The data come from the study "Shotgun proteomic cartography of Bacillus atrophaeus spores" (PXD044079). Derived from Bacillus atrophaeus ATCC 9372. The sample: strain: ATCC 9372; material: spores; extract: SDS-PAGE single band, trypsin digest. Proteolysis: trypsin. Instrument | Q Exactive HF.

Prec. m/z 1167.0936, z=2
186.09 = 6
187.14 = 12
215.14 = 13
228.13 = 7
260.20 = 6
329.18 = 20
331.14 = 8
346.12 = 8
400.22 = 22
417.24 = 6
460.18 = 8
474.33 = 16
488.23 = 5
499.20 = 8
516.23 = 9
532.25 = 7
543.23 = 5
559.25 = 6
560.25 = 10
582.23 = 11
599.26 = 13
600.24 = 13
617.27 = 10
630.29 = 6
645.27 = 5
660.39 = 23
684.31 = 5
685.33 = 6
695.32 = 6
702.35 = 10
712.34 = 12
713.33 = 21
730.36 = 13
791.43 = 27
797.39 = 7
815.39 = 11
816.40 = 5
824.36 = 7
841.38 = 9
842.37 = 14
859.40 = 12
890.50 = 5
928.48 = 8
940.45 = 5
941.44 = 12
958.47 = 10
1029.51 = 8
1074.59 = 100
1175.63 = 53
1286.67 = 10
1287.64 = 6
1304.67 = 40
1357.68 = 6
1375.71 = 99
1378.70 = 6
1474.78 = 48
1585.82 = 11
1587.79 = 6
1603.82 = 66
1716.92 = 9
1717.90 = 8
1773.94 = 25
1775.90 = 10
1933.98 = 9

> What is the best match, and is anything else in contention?
1. TLNAC[Carbamidomethyl]GIEVAETPSVMGETLIK, near certain, 99%

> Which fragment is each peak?
y10 1074.59
y13 1375.71
y15 1603.82
y11 1175.63
y14 1474.78
y12 1304.67
y7 791.43
y17 1773.94
y6 660.39
b4 400.22
b7-NH3 713.33
b3 329.18
y4 474.33
b8-NH3 842.37
b6-H2O 599.26
b7 730.36
b6-NH3 600.24
b2 215.14
b8 859.40
b9-NH3 941.44
a2 187.14
b7-H2O 712.34
y15-H2O 1585.82
y12-H2O 1286.67
b5 560.25
b6 617.27
b9 958.47
y16 1716.92
b8-H2O 841.38
y18 1933.98
int(NAC[Carbamidomethyl]) 346.12
b10 1029.51
int(C[Carbamidomethyl]GIE) 460.18
int(C[Carbamidomethyl]GI) 331.14
int(LN) 228.13
y2 260.20
int(NA) 186.09
y12-NH3 1287.64
b9-H2O 940.45
b5-NH3 543.23
y8 890.50